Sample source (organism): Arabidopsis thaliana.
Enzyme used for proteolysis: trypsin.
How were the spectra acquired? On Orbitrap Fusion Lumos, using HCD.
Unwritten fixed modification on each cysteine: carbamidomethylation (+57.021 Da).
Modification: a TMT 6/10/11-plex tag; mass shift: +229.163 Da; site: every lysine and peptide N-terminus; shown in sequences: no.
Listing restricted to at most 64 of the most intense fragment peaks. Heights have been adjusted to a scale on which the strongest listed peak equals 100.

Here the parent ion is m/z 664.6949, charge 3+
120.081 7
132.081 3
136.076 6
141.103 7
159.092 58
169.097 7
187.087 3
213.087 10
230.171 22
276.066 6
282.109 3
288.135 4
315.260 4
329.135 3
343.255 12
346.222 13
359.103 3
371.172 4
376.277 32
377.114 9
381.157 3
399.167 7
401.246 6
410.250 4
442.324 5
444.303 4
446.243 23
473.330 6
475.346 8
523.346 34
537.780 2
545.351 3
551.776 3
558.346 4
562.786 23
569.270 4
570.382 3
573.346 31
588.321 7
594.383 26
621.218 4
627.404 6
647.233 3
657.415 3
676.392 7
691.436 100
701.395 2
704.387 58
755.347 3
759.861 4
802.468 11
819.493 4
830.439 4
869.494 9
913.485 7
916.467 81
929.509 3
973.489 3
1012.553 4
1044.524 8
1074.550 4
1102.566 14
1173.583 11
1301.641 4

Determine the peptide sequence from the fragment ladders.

With a charge of 3+, the precursor at m/z 664.6949 amounts to 1991.063 Da as a neutral molecule.

Beginning at water plus a proton (19.018), read the y ions from the C-terminus:
y1 376.277: +357.259 = K(+229.16)
y2 523.346: +147.069 = F
y3 594.383: +71.037 = A
y4 691.436: +97.053 = P
y5 819.493: +128.057 = Q
Gap between the last y ion and the whole peptide (MH+): 1172.58 = a gap, not read here

The b ladder begins at 1.007 (a proton) and is read from the N-terminus:
b1 343.255: +342.248 = L/I with the terminal +229.16
b2 444.303: +101.048 = T
b3 573.346: +129.043 = E
b4 704.387: +131.041 = M
b6 916.467: +212.080 = a gap, perhaps D + P
b8 1173.583: +257.116 = a gap, perhaps A + W, or E + Q
b9 1301.641: +128.058 = Q

Sequence with mass gaps: LTEM<gap 212.080><gap 257.116>QPAFK. L = Leu or Ile.

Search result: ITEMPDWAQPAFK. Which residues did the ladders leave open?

212.080 = PD (calculated 212.080)
257.116 = WA (calculated 257.116)
Whole peptide: calculated 1991.059 Da, measured 1991.063.

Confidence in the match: 0.99
Assigned peaks: 120.081 = imm. F, 141.103 = internal-PA-CO, 159.092 = imm. W, 169.097 = internal-PA, 213.087 = internal-PD, 230.171 = cleaved tag, 315.260 = a(1), 343.255 = b(1), 346.222 = y(4)(2+), 376.277 = y(1), 399.167 = internal-PDW, 410.250 = y(5)(2+), 444.303 = b(2), 523.346 = y(2), 545.351 = a(3), 573.346 = b(3), 594.383 = y(3), 676.392 = a(4), 691.436 = y(4), 704.387 = b(4), 802.468 = y(5)-NH3, 819.493 = y(5), 916.467 = b(6), 1173.583 = b(8), 1301.641 = b(9)